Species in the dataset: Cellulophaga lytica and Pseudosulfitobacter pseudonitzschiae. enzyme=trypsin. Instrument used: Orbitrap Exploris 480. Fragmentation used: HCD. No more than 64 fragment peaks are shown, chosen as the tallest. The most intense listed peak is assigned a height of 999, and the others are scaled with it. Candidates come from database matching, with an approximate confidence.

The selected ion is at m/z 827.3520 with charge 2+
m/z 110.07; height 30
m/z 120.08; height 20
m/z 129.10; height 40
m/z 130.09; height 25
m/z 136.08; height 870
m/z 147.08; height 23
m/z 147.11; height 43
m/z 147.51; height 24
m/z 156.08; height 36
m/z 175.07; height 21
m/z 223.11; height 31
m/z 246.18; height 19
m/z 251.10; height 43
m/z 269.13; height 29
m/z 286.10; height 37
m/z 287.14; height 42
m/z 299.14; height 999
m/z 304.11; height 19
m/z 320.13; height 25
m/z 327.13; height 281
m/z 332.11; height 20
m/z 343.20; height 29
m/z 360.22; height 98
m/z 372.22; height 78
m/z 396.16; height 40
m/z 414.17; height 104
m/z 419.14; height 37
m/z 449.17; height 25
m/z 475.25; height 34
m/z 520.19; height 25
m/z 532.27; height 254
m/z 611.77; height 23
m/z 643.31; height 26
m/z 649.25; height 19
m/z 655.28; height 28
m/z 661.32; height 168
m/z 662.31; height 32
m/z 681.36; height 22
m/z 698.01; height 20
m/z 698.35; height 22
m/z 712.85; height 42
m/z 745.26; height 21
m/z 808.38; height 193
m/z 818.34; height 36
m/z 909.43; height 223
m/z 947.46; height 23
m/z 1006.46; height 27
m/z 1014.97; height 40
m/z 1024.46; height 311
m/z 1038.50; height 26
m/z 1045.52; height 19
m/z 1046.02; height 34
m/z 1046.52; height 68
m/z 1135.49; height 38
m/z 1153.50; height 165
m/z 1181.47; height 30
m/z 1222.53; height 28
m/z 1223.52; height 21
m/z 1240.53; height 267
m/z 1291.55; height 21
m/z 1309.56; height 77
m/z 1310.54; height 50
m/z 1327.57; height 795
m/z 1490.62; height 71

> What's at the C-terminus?
Lysine, symbol K.

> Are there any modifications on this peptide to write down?
None.

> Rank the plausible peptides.
YYSSEDTFEGDNVK
Estimated confidence: confident
Other possibilities: none in contention

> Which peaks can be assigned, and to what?
299.14 a2, 136.08 Imm-Y, 1327.57 y12, 1024.46 y9, 327.13 b2, 1240.53 y11, 532.27 y5, 909.43 y8, 808.38 y7, 661.32 y6, 1153.50 y10, 414.17 b3, 360.22 y3, 1309.56 y12-18, 1490.62 y13, 1310.54 y12-17, 147.11 y1, 251.10 internal YS, 129.10 y1-18, 396.16 b3-18, 1135.49 y10-18, 286.10 internal SSE-18, 419.14 internal SSED, 818.34 prec-18(2+), 475.25 y4, 223.11 internal YS-28, 343.20 y3-17, 1222.53 y11-18, 655.28 y12-18(2+), 643.31 y6-18, 130.09 y1-17, 611.77 y11-18(2+), 147.08 internal SS-28, 175.07 internal SS, 1223.52 y11-17, 745.26 b6, 332.11 internal SED, 120.08 Imm-F, 246.18 y2, 304.11 internal SSE

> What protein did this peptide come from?
4Fe-4S ferredoxin iron-sulfur binding domain-containing protein (Celly_1857, F0RCI3, Cellulophaga lytica), residues 819 to 832.